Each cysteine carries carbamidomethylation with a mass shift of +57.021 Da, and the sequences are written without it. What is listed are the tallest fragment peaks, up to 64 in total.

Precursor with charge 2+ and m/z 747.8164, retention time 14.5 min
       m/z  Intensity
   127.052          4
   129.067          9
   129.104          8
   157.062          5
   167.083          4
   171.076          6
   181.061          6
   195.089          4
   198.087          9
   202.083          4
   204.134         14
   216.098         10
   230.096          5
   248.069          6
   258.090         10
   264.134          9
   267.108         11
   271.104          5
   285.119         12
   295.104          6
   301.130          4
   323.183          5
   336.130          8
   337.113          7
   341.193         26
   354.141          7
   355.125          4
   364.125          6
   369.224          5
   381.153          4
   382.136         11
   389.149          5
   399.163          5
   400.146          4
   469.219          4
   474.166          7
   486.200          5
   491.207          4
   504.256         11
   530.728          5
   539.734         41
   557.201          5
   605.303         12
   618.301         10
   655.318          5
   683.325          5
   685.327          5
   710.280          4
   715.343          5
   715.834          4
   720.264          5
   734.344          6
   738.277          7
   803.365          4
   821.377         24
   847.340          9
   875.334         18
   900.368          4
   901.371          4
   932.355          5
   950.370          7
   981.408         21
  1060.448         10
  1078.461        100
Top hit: GASSNPCSETYHGK (prob. 99%)
Formula: C60H91N19O24S
Calculated mass: 1493.6205 Da
Bond coverage: 10 of 13
From protein: Carboxypeptidase A1 (CPA1, P15085)
Residues: 265-278
Species: Homo sapiens
Peak assignments:
mz,ion
129.067,b2
129.104,y1-H2O
195.089,int HG
198.087,b3-H2O
202.083,int SN
204.134,y2
216.098,b3
230.096,int PC-CO
248.069,int CS
258.090,int PC
285.119,b4-H2O
301.130,int YH
323.183,y3-H2O
341.193,y3
399.163,b5-H2O
400.146,b5-NH3
474.166,int PCSE
491.207,y8^2
504.256,y4
530.728,y9-H2O^2
539.734,y9^2
605.303,y5
734.344,y6
738.277,int PCSETY
803.365,y7-H2O
821.377,y7
981.408,y8
1060.448,y9-H2O
1078.461,y9

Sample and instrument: Taxonomy: Homo sapiens. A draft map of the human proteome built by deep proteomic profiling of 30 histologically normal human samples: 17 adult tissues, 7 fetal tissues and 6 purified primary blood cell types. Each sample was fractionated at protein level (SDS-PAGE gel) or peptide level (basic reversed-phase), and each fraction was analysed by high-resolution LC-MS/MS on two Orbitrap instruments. The sample: clinical group: histologically normal; time: fetal; material: gut; extract: basic reversed-phase peptide fractionation; method: basic reversed-phase fractionation, LTQ Orbitrap Elite; fraction: 06. Precursors were fragmented using HCD.